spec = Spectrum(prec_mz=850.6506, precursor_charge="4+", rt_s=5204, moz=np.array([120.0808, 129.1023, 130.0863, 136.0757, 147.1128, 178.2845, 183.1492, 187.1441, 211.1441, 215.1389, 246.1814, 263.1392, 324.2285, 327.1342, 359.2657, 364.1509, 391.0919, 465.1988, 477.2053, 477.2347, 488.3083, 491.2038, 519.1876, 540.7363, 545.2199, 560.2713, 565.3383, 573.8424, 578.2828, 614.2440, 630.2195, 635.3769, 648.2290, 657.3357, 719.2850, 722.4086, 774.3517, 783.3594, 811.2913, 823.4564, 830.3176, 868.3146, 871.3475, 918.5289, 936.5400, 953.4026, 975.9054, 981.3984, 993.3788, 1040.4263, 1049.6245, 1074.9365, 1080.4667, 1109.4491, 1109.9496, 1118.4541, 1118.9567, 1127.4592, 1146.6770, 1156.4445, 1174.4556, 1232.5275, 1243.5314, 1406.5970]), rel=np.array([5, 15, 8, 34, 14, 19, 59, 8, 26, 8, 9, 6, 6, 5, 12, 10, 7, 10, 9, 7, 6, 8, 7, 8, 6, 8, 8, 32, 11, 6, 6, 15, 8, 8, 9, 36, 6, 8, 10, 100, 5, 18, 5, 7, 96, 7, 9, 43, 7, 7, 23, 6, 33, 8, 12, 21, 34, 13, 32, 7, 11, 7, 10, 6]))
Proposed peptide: C[+57.0215]DDKEYGIVYYEKDGDESSPILTSFELVK (very strong, 99%)
Modified residues: carbamidomethylation on C1; Elemental formula: C151H227N33O54S; Theoretical neutral mass: 3398.5752 Da; Bond coverage: 21 of 28; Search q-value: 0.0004; Source protein: Phosphatidylinositol 3-kinase catalytic subunit type 3 (PIK3C3, Q8NEB9); Location: 226-254; Species: Homo sapiens; Measured neutral mass: 3398.573 Da
Peaks accounted for: 823.4564 = y7, 936.5400 = y8, 183.1492 = internal PI-CO, 981.3984 = b8, 722.4086 = y6, 136.0757 = imm(Y), 1118.9567 = b19-NH3²⁺, 1080.4667 = b9, 1146.6770 = y10, 573.8424 = y10²⁺, 211.1441 = internal PI, 1049.6245 = y9, 1118.4541 = b19-H2O²⁺, 868.3146 = b7, 635.3769 = y5, 129.1023 = y1-H2O, 147.1128 = y1, 1127.4592 = b19²⁺, 359.2657 = y3, 364.1509 = internal SFE, 811.2913 = b6, 1243.5314 = b10, 465.1988 = internal TSFE, 246.1814 = y2, 975.9054 = b16²⁺, 130.0863 = y1-NH3, 215.1389 = internal LT, 187.1441 = internal LT-CO, 648.2290 = b5, 540.7363 = b9²⁺, 491.2038 = b8²⁺, 391.0919 = b3, 477.2347 = internal SFEL, 1232.5275 = b21²⁺, 519.1876 = b4, 918.5289 = y8-H2O, 1040.4263 = b17²⁺, 953.4026 = a8, 1406.5970 = b11, 488.3083 = y4, 324.2285 = internal PIL, 630.2195 = b5-H2O, 1074.9365 = b18-H2O²⁺, 263.1392 = internal VY, 327.1342 = internal YY, 120.0808 = imm(F)

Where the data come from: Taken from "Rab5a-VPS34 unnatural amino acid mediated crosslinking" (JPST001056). Biological source: Homo sapiens. The study maps where GTP-bound Rab5a binds the human VPS34 lipid kinase complex II, using a Rab5a mutant carrying the crosslinking unnatural amino acid BrCO6K at position 84. Purified VPS34 alone or complex II was incubated with Rab5a-GTP-BrCO6K. The crosslinked gel band near 126 kDa from each reaction was analysed by LC-MS/MS to identify crosslinked residues. Conditions of this sample: material: SDS-PAGE gel band of crosslinked product (~126 kDa); treatment: crosslinking with Rab5a(Q79L)-GTP carrying BrCO6K at position 84; crosslinking partner: VPS34 complex II. Cleaved with trypsin. Which instrument? Orbitrap Fusion Lumos.